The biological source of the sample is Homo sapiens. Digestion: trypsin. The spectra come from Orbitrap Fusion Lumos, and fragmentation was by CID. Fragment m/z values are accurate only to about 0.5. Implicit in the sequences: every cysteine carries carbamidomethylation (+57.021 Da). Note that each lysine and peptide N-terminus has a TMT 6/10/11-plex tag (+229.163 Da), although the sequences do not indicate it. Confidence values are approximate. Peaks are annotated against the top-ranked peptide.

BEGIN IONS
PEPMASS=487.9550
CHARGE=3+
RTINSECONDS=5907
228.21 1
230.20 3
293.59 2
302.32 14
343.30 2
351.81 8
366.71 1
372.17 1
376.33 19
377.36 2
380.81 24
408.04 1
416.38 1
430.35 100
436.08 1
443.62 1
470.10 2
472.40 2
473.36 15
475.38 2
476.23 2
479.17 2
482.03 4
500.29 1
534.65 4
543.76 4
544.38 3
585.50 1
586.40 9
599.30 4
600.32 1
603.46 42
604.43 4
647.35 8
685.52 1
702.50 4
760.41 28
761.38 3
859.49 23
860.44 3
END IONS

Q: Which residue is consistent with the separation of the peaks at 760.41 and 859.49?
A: The difference is 99.08, which corresponds to valine (V), residue mass 99.07.

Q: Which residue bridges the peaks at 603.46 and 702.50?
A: Taking the difference yields 99.04, in agreement with valine (V), residue mass 99.07.

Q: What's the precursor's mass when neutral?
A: Neutral mass = 3 × (m/z − 1.00728) = 1460.843 Da.

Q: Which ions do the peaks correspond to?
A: 302.32 = y3²⁺, 351.81 = y4²⁺, 376.33 = y1, 377.36 = y1+i, 380.81 = b5²⁺, 430.35 = b6²⁺, 472.40 = y2-H2O, 473.36 = y2-NH3, 482.03 = p-H2O³⁺, 543.76 = b8²⁺, 586.40 = y3-NH3, 603.46 = y3, 604.43 = y3+i, 647.35 = b4, 702.50 = y4, 760.41 = b5, 761.38 = b5+i, 859.49 = b6, 860.44 = b6+i

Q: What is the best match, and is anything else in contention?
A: DGMNIVLNK [99%]

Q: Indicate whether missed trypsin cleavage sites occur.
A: Missed sites: 0.